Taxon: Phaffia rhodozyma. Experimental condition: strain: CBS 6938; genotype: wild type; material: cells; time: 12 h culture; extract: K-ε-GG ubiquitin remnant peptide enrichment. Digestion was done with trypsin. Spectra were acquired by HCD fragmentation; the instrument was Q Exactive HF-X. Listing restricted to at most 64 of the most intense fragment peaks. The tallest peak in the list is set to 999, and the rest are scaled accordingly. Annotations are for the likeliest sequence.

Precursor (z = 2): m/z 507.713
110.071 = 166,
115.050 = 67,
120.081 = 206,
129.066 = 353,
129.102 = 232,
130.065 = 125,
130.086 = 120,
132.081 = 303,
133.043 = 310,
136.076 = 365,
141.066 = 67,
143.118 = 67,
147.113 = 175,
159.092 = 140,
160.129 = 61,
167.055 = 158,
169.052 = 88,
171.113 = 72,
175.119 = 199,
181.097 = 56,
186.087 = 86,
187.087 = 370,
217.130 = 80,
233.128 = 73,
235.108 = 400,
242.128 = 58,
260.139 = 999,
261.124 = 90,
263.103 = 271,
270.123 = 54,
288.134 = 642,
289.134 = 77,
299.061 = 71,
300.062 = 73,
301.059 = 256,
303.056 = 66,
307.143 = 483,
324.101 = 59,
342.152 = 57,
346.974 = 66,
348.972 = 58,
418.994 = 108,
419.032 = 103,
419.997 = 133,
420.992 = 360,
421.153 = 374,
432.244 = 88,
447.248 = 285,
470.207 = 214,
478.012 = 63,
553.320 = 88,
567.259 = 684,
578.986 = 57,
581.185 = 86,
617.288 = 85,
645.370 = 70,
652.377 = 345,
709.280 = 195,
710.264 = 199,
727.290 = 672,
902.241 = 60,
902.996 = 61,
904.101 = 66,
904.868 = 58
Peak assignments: 147.113: y1 +K | 307.143: y2 +C(cam) | 470.207: y3 +Y | 567.259: y4 +P | 727.290: y5 +C(cam) | 288.134: b2 +TW | 129.102: y1-H2O | 130.086: y1-NH3 | 289.134: y2-H2O | 710.264: y5-NH3 | 270.123: b2-H2O | 260.139: a2 | 421.153: int C(cam)PY | 581.185: int C(cam)PYC(cam) | 133.043: imm. C(cam) | 136.076: imm. Y | 159.092: imm. W
First choice: TWC(cam)PYC(cam)K
Match probability: 0.99
PTMs: carbamidomethylation on C3 and carbamidomethylation on C6 | Molecular formula: C45H63N11O12S2 | Theoretical neutral mass: 1013.4099 Da | Intensity explained: 48% | Bond coverage: 5 of 6 | From protein: Glutaredoxin and related proteins (A0A0F7SHF7) | Measured neutral mass: 1013.411 Da